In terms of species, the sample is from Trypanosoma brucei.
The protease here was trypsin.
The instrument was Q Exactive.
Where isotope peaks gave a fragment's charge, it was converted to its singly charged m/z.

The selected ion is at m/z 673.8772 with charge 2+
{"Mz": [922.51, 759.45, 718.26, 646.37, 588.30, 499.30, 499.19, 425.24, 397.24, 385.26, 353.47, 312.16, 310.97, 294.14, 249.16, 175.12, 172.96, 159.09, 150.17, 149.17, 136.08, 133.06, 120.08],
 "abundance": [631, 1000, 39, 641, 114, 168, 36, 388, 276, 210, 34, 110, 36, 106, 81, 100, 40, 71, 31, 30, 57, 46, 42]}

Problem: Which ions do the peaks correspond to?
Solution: 120.08 (immonium F); 136.08 (immonium Y); 175.12 (y1); 294.14 (b3-H2O); 312.16 (b3); 385.26 (y3); 397.24 (a4); 425.24 (b4); 499.30 (y4); 588.30 (b5); 646.37 (y5); 759.45 (y6); 922.51 (y7)

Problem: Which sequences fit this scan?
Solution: [Gln->pyro-Glu]-QTVLYLFNPLR (confidence 99%)

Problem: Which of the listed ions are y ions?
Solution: y1, y3, y4, y5, y6 and y7.

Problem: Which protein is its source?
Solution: type I protein arginine methyltransferase (TB927.1.4690, Q4GYA9), residues 288 to 298.

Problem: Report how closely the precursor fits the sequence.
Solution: The deviation from the calculated m/z of 673.8770 is +0.3 ppm.